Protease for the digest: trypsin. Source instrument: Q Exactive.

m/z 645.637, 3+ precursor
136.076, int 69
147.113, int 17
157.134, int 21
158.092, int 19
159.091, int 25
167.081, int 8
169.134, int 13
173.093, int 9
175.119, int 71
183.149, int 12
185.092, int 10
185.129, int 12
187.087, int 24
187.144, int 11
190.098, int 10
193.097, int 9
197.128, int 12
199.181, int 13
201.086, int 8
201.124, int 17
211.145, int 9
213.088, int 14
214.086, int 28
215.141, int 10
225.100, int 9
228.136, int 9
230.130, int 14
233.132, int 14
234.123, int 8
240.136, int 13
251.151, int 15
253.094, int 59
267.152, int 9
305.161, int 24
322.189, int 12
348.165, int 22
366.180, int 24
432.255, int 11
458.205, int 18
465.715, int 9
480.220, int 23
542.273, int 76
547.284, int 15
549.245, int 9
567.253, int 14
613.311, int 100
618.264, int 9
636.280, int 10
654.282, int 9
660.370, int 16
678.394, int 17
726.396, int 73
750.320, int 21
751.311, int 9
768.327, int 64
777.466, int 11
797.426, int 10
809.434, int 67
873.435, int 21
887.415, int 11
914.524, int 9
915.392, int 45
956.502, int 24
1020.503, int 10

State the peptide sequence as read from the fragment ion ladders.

From precursor m/z 645.637 and charge 3+, the neutral mass comes to 1933.889 Da.

From the C-terminus, the y series, with water plus one proton (19.018) as its origin:
y1 175.119: +156.101 = R
y2 322.189: +147.070 = F
y4 542.273: +220.084 = a gap, perhaps G + Y
y5 613.311: +71.038 = A
y6 726.396: +113.085 = L/I
y7 873.435: +147.039 = M(+15.99)
y8 1020.503: +147.068 = F
Going from the last y ion to the whole peptide (MH+): 914.39 = a stretch that the mass alone does not identify

The b series goes from the N-terminus, and its starting value is a proton (1.007):
b2 253.094: +252.087 = a gap, perhaps D + H
b3 366.180: +113.086 = L/I
b4 480.220: +114.040 = N
b5 567.253: +87.033 = S
b6 654.282: +87.029 = S
b7 768.327: +114.045 = N
b8 915.392: +147.065 = F

Together the steps give [252.087]LNSSNFFM[Oxidation]LA[220.084]FR, with each open stretch written as its mass. L stands for leucine or isoleucine, which have the same mass.

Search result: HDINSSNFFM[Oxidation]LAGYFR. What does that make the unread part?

- HD: calculated 252.086, observed 252.087
- GY: calculated 220.085, observed 220.084
Its calculated mass is 1933.878 Da, and the precursor gives 1933.889.

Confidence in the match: secure
Fragment matches: {"immonium Y": 136.076, "internal LA-CO": 157.134, "y1-NH3": 158.092, "y1": 175.119, "internal LA": 185.129, "a2": 225.100, "internal IN": 228.136, "b2": 253.094, "y2-NH3": 305.161, "y2": 322.189, "b3-H2O": 348.165, "b3": 366.180, "b8 2+": 458.205, "b4": 480.220, "y4": 542.273, "b5-H2O": 549.245, "b5": 567.253, "y5": 613.311, "b6-H2O": 636.280, "b6": 654.282, "y6": 726.396, "b7-H2O": 750.320, "b7-NH3": 751.311, "b7": 768.327, "y7-CH4SO": 809.434, "y7": 873.435, "b8": 915.392, "y8-CH4SO": 956.502, "y8": 1020.503}